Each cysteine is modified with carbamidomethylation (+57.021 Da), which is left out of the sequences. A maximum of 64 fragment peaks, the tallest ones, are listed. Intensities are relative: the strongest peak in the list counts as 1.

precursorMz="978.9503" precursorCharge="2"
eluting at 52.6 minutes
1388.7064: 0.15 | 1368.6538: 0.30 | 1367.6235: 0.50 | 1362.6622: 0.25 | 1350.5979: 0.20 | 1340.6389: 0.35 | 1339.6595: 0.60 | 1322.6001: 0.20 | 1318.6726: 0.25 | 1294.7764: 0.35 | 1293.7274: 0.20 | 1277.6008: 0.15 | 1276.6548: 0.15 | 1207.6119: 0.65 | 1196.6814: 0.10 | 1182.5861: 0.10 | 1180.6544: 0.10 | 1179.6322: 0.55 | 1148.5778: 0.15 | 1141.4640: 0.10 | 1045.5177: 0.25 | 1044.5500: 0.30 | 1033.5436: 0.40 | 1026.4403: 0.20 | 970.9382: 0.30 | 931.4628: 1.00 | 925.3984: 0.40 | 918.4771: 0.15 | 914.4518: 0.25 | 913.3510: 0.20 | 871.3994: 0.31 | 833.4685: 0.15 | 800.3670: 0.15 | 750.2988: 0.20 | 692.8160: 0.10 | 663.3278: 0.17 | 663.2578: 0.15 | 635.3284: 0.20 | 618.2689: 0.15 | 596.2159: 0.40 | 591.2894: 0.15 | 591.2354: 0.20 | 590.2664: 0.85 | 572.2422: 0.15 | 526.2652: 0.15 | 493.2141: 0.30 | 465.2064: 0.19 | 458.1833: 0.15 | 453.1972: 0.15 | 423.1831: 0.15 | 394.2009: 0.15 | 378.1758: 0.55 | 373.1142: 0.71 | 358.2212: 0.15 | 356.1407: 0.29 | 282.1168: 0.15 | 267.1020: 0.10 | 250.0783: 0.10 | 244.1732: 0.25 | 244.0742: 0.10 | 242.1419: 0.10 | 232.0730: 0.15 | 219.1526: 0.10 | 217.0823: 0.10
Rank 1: RFVINGEDIYCPDCAK
Estimated confidence: fairly confident
Other candidates: none found
PTMs: only the fixed ones
Chemical formula: C84H129N23O27S2
Calculated monoisotopic mass: 1955.8870 Da
Intensity explained: 34%
Backbone bonds with an ion: 7 of 15
Neutral mass: 1955.886 Da
Labelled peaks:
1388.7064: 0.15 <none> | 1368.6538: 0.30 <none> | 1367.6235: 0.50 <b11> | 1362.6622: 0.25 <none> | 1350.5979: 0.20 <b11-NH3> | 1340.6389: 0.35 <none> | 1339.6595: 0.60 <none> | 1322.6001: 0.20 <none> | 1318.6726: 0.25 <none> | 1294.7764: 0.35 <none> | 1293.7274: 0.20 <none> | 1277.6008: 0.15 <none> | 1276.6548: 0.15 <none> | 1207.6119: 0.65 <b10> | 1196.6814: 0.10 <none> | 1182.5861: 0.10 <none> | 1180.6544: 0.10 <none> | 1179.6322: 0.55 <none> | 1148.5778: 0.15 <none> | 1141.4640: 0.10 <y9> | 1045.5177: 0.25 <none> | 1044.5500: 0.30 <b9> | 1033.5436: 0.40 <none> | 1026.4403: 0.20 <y8> | 970.9382: 0.30 <none> | 931.4628: 1.00 <b8> | 925.3984: 0.40 <none> | 918.4771: 0.15 <none> | 914.4518: 0.25 <b8-NH3> | 913.3510: 0.20 <y7> | 871.3994: 0.31 <none> | 833.4685: 0.15 <none> | 800.3670: 0.15 <none> | 750.2988: 0.20 <y6> | 692.8160: 0.10 <none> | 663.3278: 0.17 <none> | 663.2578: 0.15 <none> | 635.3284: 0.20 <none> | 618.2689: 0.15 <none> | 596.2159: 0.40 <none> | 591.2894: 0.15 <none> | 591.2354: 0.20 <none> | 590.2664: 0.85 <y5> | 572.2422: 0.15 <y5-H2O> | 526.2652: 0.15 <none> | 493.2141: 0.30 <y4> | 465.2064: 0.19 <none> | 458.1833: 0.15 <none> | 453.1972: 0.15 <none> | 423.1831: 0.15 <none> | 394.2009: 0.15 <none> | 378.1758: 0.55 <y3> | 373.1142: 0.71 <none> | 358.2212: 0.15 <none> | 356.1407: 0.29 <none> | 282.1168: 0.15 <none> | 267.1020: 0.10 <none> | 250.0783: 0.10 <none> | 244.1732: 0.25 <none> | 244.0742: 0.10 <none> | 242.1419: 0.10 <none> | 232.0730: 0.15 <none> | 219.1526: 0.10 <none> | 217.0823: 0.10 <none>

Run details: Taxonomy: Oncorhynchus mykiss. Conditions of this sample: material: posterior intestinal mucosa; treatment: mock exposure (sterile tryptic soya broth); time: 3 days post exposure; extract: FASP tryptic digest. enzyme=trypsin. The instrument used was TripleTOF 5600.